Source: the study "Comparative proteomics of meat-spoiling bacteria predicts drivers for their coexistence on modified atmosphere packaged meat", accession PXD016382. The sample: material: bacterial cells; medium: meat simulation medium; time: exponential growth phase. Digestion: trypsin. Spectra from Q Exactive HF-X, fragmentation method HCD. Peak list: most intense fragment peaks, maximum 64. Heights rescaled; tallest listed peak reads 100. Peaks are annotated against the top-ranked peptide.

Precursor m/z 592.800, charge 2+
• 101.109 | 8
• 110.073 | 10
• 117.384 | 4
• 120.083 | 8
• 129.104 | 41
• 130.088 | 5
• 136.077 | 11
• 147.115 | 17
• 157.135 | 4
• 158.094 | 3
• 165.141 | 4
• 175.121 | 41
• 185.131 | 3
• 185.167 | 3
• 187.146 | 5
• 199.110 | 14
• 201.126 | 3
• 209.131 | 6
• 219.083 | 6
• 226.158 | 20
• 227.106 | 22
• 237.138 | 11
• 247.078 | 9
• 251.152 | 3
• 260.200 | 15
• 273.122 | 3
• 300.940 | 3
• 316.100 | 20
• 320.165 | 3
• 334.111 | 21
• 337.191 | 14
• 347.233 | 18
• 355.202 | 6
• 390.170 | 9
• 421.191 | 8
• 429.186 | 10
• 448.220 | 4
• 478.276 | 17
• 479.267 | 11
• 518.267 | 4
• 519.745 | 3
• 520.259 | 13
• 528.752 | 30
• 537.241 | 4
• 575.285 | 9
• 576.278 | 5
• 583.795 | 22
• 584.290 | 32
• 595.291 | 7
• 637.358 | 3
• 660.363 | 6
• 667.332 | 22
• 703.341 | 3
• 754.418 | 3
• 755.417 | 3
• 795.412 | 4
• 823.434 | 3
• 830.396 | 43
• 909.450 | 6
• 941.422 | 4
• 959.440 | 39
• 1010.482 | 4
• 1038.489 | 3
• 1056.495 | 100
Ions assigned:
y1 +R 175.12
y3 +MD 421.19
y4 +V 520.26
y5 +F 667.33
y6 +Y 830.40
y7 +E 959.44
y8 +P 1056.50
y8++ 528.75
b2 +KP 226.16
b3 +E 355.20
b4 +Y 518.27
b8 1010.48
y1-NH3 158.09
y2-NH3 273.12
y7-H2O 941.42
y8-H2O 1038.49
y8-H2O++ 519.75
b2-NH3 209.13
b3-H2O 337.19
a1 101.11
precursor-H2O++ 583.80
precursor-NH3++ 584.29
int PE-CO 199.11
int MD-CO 219.08
int PE 227.11
int MD 247.08
int PEY 390.17
int PEYF 537.24
immonium F 120.08
immonium Y 136.08
Peptide matches:
1. KPEYFVMDR | high, 99%
Modifications: none | Molecular formula: C54H81N13O15S | Theoretical neutral mass: 1183.5696 Da | Intensity explained: 64% | Residues the ladder does not order: M7-D8